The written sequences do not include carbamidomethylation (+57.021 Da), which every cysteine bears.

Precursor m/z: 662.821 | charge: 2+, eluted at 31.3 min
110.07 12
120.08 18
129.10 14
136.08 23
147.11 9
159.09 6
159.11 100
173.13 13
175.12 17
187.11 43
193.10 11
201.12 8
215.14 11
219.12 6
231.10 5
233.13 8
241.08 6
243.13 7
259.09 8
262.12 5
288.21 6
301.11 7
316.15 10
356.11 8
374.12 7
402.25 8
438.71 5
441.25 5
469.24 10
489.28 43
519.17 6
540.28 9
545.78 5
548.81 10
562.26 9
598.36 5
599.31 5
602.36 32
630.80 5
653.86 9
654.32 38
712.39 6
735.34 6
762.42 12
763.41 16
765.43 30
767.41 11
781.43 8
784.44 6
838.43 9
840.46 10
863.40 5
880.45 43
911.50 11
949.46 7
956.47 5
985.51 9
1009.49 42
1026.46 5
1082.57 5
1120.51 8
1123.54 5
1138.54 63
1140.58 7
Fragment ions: y1 +R (175.12); y2 +L (288.21); y3 +N (402.25); y4 +S (489.28); y5 +I (602.36); y6 +Y (765.43); y7 +D (880.45); y8 +E (1009.49); y9 +E (1138.54); b2 +SV (187.11); b3 +E (316.15); a2 (159.11); int. IS-CO (173.13); int. IS (201.12); int. EE-CO (231.10); int. EE-H2O (241.08); int. EE (259.09); int. EED-H2O (356.11); int. EED (374.12); immonium Y (136.08)
Peptide: SVEEDYISNLR [almost certain]
Monoisotopic mass: 1323.6307 Da
Intensity explained: 57%
Protein: DnaJ heat shock protein family (Hsp40) member B12a (dnajb12a, A0A2U9CBI1)
Position in protein: 309-319

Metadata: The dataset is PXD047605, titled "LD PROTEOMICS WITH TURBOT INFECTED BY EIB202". Taxonomy: Scophthalmus maximus. Digestion enzyme: trypsin. Mass spectrometer Q Exactive HF, fragmentation HCD.